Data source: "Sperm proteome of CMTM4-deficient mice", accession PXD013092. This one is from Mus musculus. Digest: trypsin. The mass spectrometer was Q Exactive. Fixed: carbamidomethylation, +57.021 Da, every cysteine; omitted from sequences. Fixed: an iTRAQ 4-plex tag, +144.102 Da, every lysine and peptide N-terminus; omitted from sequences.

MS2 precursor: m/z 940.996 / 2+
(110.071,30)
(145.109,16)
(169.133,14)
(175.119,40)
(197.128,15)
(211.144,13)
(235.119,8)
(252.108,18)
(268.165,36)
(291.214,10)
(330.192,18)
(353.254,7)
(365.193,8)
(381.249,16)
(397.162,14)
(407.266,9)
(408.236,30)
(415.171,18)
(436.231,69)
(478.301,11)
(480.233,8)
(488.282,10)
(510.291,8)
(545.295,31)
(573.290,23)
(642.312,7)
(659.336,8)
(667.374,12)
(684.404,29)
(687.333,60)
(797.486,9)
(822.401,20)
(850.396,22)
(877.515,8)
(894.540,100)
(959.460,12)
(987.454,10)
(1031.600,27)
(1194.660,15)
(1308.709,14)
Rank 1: YGAHNYHPLPVALER - very strong
Modified residues: only the fixed ones; Chemical formula: C84[13C]3H129N24[15N]O22; Theoretical neutral mass: 1879.9815 Da; Share of listed intensity explained: 92%; Backbone bonds with an ion: 10 of 14; Protein: Ornithine aminotransferase, mitochondrial (Oat, P29758); Protein positions: 50-64; Organism: Mus musculus; Residues the ladder does not order: Y1-G2, P10-V11, A12-E14
Explained peaks: y1 (175.119), y4 (488.282), y6 (684.404), y7 (797.486), y8 (894.540), y9 (1031.600), y10 (1194.660), y11 (1308.709), b2 (365.193), b3 (436.231), b4 (573.290), b5 (687.333), b6 (850.396), b7 (987.454), y6-17 (667.374), y8-17 (877.515), a3 (408.236), a4 (545.295), a5 (659.336), a6 (822.401), a7 (959.460), internal-PV-28 (169.133), internal-PV (197.128), internal-PL (211.144), internal-HP (235.119), internal-HN (252.108), internal-PVA (268.165), internal-LPVA (381.249), internal-PLPV (407.266), internal-HNY (415.171), internal-PLPVA (478.301), internal-PVALE (510.291), Imm-H (110.071), intact tag (145.109)